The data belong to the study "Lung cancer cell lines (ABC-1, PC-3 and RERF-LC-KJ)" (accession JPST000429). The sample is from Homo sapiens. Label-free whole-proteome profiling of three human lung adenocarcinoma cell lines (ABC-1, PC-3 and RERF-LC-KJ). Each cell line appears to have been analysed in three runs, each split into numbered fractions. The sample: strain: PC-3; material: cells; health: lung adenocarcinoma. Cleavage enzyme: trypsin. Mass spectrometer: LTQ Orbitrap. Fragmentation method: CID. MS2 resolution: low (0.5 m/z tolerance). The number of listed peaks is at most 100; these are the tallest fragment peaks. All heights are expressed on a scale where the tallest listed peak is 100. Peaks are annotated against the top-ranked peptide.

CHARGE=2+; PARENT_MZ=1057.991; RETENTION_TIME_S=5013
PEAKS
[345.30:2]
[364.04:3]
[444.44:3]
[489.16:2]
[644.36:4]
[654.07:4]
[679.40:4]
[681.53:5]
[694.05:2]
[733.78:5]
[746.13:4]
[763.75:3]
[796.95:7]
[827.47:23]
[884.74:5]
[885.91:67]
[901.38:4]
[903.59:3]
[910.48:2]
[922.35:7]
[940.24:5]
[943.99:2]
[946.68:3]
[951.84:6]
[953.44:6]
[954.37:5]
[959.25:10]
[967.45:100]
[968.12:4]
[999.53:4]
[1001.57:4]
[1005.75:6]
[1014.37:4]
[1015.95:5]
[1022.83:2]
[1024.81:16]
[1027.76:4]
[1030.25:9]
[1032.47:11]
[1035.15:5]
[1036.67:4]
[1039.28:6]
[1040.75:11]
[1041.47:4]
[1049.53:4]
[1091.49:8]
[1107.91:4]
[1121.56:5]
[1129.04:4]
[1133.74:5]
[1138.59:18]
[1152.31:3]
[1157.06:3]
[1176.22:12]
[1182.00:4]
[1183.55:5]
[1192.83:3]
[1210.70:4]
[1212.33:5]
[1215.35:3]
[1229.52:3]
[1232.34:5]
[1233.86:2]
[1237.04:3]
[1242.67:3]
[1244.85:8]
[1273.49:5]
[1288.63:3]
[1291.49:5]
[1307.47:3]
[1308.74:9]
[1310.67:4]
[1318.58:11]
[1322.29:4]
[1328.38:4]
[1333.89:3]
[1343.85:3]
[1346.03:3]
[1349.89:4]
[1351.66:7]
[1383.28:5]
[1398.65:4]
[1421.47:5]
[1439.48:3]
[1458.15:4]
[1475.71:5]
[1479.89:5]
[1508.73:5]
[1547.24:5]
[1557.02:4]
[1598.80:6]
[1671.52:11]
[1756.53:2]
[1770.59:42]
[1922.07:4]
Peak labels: {"345.30": "y2", "1091.49": "y9", "1318.58": "y11", "1138.59": "b10", "1508.73": "b14", "1671.52": "b15", "1770.59": "b16", "959.25": "y8-H2O", "1121.56": "b10-NH3"}
Top candidate: IPDPSTWNLNPDASYVYY
Match probability: 80%
Observed mass: 2113.967 Da